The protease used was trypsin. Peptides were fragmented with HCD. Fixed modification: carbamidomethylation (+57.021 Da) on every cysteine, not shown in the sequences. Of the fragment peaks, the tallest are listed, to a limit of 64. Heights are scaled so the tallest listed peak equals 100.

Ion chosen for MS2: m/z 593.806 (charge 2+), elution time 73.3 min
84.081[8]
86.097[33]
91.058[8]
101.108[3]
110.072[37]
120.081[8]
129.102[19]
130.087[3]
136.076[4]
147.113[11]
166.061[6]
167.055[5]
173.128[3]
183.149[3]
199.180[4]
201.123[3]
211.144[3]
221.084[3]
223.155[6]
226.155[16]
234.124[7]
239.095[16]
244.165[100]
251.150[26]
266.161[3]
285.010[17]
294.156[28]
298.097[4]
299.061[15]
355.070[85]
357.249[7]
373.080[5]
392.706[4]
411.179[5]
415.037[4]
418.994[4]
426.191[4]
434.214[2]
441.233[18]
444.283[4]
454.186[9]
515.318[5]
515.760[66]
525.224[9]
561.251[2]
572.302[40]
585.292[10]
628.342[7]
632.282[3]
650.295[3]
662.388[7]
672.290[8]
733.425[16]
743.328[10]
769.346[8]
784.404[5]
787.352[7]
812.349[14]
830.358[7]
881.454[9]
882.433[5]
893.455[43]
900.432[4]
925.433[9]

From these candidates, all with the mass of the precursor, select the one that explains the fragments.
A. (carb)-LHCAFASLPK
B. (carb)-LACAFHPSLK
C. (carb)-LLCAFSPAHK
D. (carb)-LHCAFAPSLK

A ((carb)-LHCAFASLPK).

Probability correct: 0.99
What each peak is:
147.11: y(1)
244.17: y(2)
357.25: y(3)
444.28: y(4)
515.32: y(5)
662.39: y(6)
733.43: y(7)
893.46: y(8)
515.76: y(9)(2+)
294.16: b(2)
454.19: b(3)
525.22: b(4)
672.29: b(5)
743.33: b(6)
830.36: b(7)
130.09: y(1)-NH3
226.16: y(2)-H2O
812.35: b(7)-H2O
925.43: b(8)-H2O
129.10: a(1)
266.16: a(2)
426.19: a(3)
585.29: prec-NH3(2+)
173.13: internal SL-CO
183.15: internal LP-CO
201.12: internal SL
211.14: internal LP
298.10: internal HC
84.08: imm. K-NH3
86.10: imm. L/I
101.11: imm. K
110.07: imm. H
120.08: imm. F